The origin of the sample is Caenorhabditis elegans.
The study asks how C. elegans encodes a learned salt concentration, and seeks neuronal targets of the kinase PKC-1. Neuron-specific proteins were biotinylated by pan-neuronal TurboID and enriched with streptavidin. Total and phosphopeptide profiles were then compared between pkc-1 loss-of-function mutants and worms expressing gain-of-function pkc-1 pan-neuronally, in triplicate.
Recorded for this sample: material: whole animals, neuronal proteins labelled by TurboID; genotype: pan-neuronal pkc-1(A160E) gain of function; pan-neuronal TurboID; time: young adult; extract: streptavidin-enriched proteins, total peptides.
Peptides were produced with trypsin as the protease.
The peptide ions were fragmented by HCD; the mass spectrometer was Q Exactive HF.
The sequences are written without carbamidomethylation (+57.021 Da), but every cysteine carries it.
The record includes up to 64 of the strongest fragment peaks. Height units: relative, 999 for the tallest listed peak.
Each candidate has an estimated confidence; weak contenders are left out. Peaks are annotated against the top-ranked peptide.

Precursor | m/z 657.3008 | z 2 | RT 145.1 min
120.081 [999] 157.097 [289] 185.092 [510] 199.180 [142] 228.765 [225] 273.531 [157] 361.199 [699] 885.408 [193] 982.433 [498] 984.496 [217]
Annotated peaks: {"361.199": "y2", "982.433": "y7", "185.092": "b2", "157.097": "a2", "120.081": "Imm-F"}
ID: SPFPDFFDWR (80%)